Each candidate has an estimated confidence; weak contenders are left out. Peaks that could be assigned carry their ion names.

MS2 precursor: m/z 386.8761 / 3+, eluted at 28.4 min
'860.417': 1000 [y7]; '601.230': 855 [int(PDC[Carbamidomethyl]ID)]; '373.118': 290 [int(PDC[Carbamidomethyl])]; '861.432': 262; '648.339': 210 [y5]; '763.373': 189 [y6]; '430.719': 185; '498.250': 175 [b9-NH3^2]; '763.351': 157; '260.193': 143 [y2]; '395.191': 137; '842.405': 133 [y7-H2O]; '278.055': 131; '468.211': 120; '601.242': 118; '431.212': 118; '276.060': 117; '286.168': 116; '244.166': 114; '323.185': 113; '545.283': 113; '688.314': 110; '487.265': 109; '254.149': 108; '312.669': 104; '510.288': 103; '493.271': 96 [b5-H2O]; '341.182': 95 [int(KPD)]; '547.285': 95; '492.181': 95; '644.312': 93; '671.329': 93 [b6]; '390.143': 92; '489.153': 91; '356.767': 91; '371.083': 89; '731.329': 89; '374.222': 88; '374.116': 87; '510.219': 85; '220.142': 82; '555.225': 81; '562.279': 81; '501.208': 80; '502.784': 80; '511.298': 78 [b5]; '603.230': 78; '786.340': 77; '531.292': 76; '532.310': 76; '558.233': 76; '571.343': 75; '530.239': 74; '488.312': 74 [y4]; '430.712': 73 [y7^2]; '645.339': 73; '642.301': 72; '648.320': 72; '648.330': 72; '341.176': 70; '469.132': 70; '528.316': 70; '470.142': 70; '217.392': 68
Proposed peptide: LGKPDC[Carbamidomethyl]IDLK [98%]
PTMs: carbamidomethylation on C6
Formula: C50H87N13O16S
Monoisotopic mass: 1157.6114 Da
Error: -4.3 ppm
Intensity explained: 42%
Protein match: Phosphoglycerate kinase (NEF87_004365, A0ABY6HXD5)
Neutral mass: 1157.606 Da
Residues whose order the peaks leave open: L1-K3, I7-D8, L9-K10

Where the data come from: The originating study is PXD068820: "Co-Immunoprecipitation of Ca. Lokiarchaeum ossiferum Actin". organism=Candidatus Lokiarchaeum ossiferum. Recorded for this sample: material: formaldehyde-crosslinked cell lysate; treatment: IgG beads (control); extract: immunoprecipitation, on-bead digest. Peptides were generated by digestion with trypsin. MS instrument: timsTOF HT.